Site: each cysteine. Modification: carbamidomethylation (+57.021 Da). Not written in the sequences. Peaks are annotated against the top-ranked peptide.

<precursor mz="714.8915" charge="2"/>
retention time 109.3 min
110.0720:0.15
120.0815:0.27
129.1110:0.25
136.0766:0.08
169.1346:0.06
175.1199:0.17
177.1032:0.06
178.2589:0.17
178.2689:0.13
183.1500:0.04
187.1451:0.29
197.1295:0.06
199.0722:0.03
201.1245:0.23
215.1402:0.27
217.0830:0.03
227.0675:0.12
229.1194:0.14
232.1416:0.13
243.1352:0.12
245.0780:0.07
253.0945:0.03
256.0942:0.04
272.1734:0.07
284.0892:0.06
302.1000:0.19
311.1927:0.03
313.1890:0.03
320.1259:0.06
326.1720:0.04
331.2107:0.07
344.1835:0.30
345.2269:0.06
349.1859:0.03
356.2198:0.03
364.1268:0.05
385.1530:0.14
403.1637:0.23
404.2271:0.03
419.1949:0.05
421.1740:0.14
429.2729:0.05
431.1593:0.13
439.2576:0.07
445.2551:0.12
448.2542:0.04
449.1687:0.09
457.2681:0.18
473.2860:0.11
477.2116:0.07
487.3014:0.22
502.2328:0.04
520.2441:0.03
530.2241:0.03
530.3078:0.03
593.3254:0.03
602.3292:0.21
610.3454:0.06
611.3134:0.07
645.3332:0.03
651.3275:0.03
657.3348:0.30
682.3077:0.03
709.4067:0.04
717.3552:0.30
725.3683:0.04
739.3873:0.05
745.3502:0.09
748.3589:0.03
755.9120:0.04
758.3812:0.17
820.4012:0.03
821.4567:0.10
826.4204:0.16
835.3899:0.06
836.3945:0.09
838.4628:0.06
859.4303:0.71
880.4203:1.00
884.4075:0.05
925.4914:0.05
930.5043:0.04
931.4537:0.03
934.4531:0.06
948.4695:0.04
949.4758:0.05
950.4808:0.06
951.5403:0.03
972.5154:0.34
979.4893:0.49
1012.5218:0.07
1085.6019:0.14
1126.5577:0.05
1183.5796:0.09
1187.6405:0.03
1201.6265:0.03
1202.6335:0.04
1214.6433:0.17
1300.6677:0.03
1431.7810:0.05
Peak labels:
mz,ion
175.1199,y1
445.2551,y5
657.3348,y7
758.3812,y8
859.4303,y9
972.5154,y10
1085.6019,y11
1214.6433,y12
215.1402,b2
344.1835,b3
457.2681,b4
197.1295,b2-H2O
326.1720,b3-H2O
439.2576,b4-H2O
187.1451,a2
429.2729,a4
356.2198,internal IEL
Proposed sequence: TIELITTPDAAGAR (near certain)
Modifications: none
Calculated monoisotopic mass: 1427.7620 Da
Share of listed intensity explained: 30%
Backbone bonds with an ion: 8 of 13
Protein: beta-mannosidase (manB2, Q2K7F2)
Residues: 292-305
Order not fixed by the main ion series: T1-I2, P8-D9, A10-A13

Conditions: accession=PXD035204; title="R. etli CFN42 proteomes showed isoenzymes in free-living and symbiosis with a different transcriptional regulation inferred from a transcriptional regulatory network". Species: Rhizobium etli CFN 42. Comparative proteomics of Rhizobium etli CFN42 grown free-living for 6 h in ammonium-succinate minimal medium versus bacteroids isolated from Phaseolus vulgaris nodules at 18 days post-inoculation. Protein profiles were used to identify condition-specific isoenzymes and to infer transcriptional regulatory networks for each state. Experimental condition: strain: CFN42; material: bacteroids from root nodules; setting: symbiosis with Phaseolus vulgaris; time: 18 days post-inoculation. Cleavage enzyme: trypsin. Data were collected with HCD fragmentation on LTQ.